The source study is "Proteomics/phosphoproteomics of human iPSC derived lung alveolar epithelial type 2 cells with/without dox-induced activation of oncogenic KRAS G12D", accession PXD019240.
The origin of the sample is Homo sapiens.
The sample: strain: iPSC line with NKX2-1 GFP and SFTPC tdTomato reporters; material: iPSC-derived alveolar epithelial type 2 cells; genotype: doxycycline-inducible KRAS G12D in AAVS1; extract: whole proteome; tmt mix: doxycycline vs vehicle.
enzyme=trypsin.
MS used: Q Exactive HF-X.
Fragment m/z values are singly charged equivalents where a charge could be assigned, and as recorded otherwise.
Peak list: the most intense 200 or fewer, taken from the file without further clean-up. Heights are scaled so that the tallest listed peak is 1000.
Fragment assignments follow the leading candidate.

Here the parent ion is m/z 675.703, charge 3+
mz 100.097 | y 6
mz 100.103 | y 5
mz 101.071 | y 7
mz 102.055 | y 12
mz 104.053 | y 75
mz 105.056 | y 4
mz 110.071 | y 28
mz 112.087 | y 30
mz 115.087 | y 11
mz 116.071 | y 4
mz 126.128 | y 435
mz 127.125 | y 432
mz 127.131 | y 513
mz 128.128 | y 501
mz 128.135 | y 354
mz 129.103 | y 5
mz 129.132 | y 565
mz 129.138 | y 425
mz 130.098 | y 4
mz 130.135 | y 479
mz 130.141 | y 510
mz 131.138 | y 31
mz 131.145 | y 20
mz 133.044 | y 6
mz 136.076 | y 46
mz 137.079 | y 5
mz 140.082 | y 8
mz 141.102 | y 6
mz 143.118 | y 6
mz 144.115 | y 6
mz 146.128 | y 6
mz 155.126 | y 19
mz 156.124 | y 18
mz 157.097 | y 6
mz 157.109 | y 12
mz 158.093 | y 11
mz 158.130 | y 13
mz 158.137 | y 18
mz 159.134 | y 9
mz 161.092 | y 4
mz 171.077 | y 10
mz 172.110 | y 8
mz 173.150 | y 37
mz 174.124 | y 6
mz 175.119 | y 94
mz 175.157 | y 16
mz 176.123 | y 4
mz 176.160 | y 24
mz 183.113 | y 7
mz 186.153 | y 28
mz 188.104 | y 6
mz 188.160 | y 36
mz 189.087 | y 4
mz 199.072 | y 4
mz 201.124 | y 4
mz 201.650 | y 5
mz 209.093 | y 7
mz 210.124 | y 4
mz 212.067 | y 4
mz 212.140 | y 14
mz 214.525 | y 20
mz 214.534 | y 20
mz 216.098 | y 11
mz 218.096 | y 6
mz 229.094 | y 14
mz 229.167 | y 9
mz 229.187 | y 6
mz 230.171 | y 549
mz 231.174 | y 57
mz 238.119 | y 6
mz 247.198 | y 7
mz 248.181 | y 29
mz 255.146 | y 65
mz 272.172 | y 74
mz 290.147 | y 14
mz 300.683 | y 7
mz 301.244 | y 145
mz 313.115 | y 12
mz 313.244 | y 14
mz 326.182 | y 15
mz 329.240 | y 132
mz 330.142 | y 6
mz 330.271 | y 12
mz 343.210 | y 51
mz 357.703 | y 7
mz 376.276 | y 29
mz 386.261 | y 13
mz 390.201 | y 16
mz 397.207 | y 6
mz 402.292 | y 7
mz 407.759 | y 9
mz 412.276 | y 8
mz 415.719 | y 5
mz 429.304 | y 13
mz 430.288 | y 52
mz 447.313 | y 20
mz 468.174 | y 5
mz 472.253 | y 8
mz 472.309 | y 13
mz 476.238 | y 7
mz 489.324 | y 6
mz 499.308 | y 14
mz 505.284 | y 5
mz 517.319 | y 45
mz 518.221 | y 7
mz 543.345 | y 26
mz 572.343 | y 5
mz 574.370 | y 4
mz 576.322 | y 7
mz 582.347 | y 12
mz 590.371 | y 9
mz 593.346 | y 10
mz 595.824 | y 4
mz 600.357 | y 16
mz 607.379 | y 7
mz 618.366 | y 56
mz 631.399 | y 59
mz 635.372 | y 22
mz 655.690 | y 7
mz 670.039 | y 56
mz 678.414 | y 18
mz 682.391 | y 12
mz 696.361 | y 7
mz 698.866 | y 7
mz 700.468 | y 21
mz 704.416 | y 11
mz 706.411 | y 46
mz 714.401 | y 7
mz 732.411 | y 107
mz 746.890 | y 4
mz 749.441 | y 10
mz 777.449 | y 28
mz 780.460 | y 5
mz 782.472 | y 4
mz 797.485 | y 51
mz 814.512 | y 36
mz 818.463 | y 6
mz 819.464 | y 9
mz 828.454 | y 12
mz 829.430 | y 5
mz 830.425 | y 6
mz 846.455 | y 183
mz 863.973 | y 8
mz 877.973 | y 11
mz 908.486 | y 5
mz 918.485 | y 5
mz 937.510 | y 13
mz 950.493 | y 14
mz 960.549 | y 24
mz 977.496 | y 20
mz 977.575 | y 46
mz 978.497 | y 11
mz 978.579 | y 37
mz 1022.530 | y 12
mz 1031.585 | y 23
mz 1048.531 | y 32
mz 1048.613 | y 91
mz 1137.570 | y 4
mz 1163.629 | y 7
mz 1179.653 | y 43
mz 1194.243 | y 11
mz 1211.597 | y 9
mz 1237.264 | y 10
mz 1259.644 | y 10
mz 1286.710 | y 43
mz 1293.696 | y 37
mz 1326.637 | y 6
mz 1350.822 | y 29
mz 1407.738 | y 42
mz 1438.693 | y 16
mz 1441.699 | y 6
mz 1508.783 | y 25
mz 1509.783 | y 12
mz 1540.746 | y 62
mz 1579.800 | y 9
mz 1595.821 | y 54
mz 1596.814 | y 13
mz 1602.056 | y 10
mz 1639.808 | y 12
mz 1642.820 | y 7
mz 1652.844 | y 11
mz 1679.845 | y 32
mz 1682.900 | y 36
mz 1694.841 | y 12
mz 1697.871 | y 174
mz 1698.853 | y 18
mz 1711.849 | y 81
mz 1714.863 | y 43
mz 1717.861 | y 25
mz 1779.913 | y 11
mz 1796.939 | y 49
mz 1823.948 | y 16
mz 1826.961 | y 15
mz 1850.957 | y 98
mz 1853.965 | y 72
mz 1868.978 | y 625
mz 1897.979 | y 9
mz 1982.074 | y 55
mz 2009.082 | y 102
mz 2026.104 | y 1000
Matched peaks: 104.053 = imm M | 105.056 = imm M isotope | 112.087 = imm R-NH3 | 126.128 = reporter | 127.125 = reporter | 127.131 = reporter | 128.128 = reporter | 128.135 = reporter | 129.132 = reporter | 129.138 = reporter | 130.135 = reporter | 130.141 = reporter | 131.138 = reporter | 131.145 = reporter | 136.076 = imm Y | 137.079 = imm Y isotope | 157.109 = y1-H2O+ | 158.093 = y1-NH3+ | 172.110 = y3++ | 175.119 = y1+ | 176.123 = y1+ isotope | 230.171 = cleaved tag | 231.174 = cleaved tag isotope | 255.146 = y2-NH3+ | 272.172 = y2+ | 301.244 = a1+ | 326.182 = y3-NH3+ | 329.240 = b1+ | 330.142 = int. TNN | 343.210 = y3+ | 402.292 = a2+ | 407.759 = y5++ | 412.276 = b2-H2O+ | 430.288 = b2+ | 489.324 = a3+ | 499.308 = b3-H2O+ | 517.319 = b3+ | 543.345 = int. NK[TMT6plex]A | 590.371 = a4+ | 600.357 = b4-H2O+ | 618.366 = b4+ | 635.372 = int. YNK[TMT6plex] | 700.468 = y4+ | 704.416 = a5+ | 706.411 = int. AYNK[TMT6plex] | 714.401 = b5-H2O+ | 732.411 = b5+ | 797.485 = y5-NH3+ | 814.512 = y5+ | 818.463 = a6+ | 829.430 = b6-NH3+ | 846.455 = b6+ | 960.549 = y6-NH3+ | 977.496 = b7+ | 977.575 = y6+ | 978.497 = b7+ isotope | 978.579 = y6+ isotope | 1031.585 = y7-NH3+ | 1048.531 = b8+ | 1048.613 = y7+ | 1179.653 = y8+ | 1211.597 = b9+ | 1293.696 = y9+ | 1407.738 = y10+ | 1508.783 = y11+ | 1509.783 = y11+ isotope | 1595.821 = y12+ | 1596.814 = y12+ isotope | 1679.845 = y13-NH3+ | 1682.900 = b11+
First choice: [TMT6plex]-VTSTNNMAYNK[TMT6plex]APR 99%
Modified residues: a TMT 6/10/11-plex tag on the N-terminus and a TMT 6/10/11-plex tag on K11; Molecular formula: C81[13C]8H147N23[15N]2O26S; Monoisotopic mass: 2024.0879 Da; Intensity explained: 65%; Species: Homo sapiens; Observed mass: 2024.087 Da